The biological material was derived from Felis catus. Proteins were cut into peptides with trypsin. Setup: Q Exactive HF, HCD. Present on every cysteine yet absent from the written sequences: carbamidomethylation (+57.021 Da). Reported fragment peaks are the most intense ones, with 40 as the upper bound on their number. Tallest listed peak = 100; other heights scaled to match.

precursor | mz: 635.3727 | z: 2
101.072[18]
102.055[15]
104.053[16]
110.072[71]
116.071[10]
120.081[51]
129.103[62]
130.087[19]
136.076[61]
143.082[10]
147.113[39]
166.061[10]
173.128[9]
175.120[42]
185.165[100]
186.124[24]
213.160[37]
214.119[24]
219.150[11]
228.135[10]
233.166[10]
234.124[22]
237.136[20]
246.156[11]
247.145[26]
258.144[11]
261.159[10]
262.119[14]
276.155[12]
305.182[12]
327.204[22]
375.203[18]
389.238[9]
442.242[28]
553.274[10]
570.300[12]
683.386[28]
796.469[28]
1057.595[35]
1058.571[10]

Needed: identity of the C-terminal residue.
It is lysine (K).

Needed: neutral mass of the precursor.
Evaluating 2 × (m/z − 1.00728) gives 1268.731 Da.

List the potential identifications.
IVNFLLQHSAK
Chance of being right: 99%

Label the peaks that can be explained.
101.072: Imm-Q
110.072: Imm-H
120.081: Imm-F
129.103: y(1)-H2O
130.087: y(1)-NH3
147.113: y(1)
185.165: a(2)
186.124: int(VN-CO)
213.160: b(2)
214.119: int(VN)
233.166: int(FL-CO)
234.124: int(NF-CO)
261.159: int(FL)
262.119: int(NF)
305.182: y(3)
327.204: b(3)
375.203: int(NFL)
442.242: y(4)
553.274: y(5)-NH3
570.300: y(5)
683.386: y(6)
796.469: y(7)

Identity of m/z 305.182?
At m/z 305.182 the ion is y(3), which denotes the last 3 residues (SAK), charge 1+.

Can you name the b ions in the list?
b2 and b3.

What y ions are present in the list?
y1, y3, y4, y5, y6 and y7.

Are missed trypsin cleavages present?
Missed cleavages: none.